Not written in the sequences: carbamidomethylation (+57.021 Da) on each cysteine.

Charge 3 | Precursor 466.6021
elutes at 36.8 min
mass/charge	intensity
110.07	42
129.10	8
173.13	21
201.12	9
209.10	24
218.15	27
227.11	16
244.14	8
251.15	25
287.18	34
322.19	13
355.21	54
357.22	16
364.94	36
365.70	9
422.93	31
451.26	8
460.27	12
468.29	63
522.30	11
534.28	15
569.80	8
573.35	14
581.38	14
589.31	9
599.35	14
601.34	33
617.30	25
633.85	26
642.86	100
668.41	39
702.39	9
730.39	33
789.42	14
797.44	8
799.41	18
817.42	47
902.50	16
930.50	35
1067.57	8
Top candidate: LSRPFQ[+0.9840]SIIHAK - 99%
Precursor mass error: +1.3 ppm
Share of listed intensity explained: 80%
Bond coverage: 9 of 11
Neutral mass: 1396.784 Da
Assigned peaks: immonium H = 110.07 | y1-18 = 129.10 | a2 = 173.13 | b2 = 201.12 | internal HA = 209.10 | y2 = 218.15 | internal SR = 244.14 | internal IH = 251.15 | internal IHA = 322.19 | y3 = 355.21 | b3 = 357.22 | b6^2 = 365.70 | y4-17 = 451.26 | y4 = 468.29 | b9^2 = 522.30 | a5 = 573.35 | y5 = 581.38 | y10^2 = 599.35 | b5 = 601.34 | y11-18^2 = 633.85 | y11^2 = 642.86 | y6 = 668.41 | a6 = 702.39 | b6 = 730.39 | a7 = 789.42 | y7 = 797.44 | b7-18 = 799.41 | b7 = 817.42 | a8 = 902.50 | b8 = 930.50

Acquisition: Organism of origin: Homo sapiens. The enzyme used for digestion was trypsin. Fragmentation was done with HCD.